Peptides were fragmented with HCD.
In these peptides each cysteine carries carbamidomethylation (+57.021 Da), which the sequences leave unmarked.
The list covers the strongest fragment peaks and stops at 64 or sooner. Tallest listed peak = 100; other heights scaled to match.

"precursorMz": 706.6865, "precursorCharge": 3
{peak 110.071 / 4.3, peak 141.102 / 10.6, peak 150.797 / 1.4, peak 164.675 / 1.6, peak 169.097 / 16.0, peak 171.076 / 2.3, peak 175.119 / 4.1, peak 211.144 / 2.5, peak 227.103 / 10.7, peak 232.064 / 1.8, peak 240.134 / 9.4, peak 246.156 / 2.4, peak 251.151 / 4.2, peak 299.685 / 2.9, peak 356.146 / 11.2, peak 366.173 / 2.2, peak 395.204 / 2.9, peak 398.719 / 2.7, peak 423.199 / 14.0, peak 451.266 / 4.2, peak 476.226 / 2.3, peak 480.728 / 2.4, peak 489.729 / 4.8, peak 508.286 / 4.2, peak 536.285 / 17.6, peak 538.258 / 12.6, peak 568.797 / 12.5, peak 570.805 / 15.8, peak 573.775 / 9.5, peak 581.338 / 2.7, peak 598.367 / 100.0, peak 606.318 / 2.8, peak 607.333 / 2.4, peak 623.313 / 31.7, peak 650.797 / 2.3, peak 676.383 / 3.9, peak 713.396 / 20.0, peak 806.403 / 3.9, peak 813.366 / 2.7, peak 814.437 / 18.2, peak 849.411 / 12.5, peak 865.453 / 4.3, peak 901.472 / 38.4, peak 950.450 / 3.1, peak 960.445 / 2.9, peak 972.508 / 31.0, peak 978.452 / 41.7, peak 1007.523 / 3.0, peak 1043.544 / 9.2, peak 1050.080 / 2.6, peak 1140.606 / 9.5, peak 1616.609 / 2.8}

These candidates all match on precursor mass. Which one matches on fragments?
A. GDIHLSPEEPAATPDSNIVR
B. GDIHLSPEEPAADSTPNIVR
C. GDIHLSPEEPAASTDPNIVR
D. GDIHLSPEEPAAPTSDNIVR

GDIHLSPEEPAASTDPNIVR (C). Matched b and y ions by option: 14 for A, 16 for B, 18 for C and 14 for D.

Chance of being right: 0.99
Ions assigned:
mz,ion
598.367,y5
978.452,b9
901.472,y8
623.313,b6
972.508,y9
713.396,y6
814.437,y7
536.285,b5
169.097,int. PA
570.805,y11^2
423.199,b4
538.258,b10^2
849.411,b8
356.146,int. PEE
227.103,int. PE
141.102,int. PA-28
1140.606,y11
573.775,b11^2
240.134,int. PAA
1043.544,y10
489.729,b9^2
110.071,imm(H)
251.151,int. IH
508.286,a5
451.266,int. IHLS
175.119,y1
960.445,b9-18
395.204,a4
299.685,y5^2
581.338,y5-17
398.719,y7-18^2
480.728,b9-18^2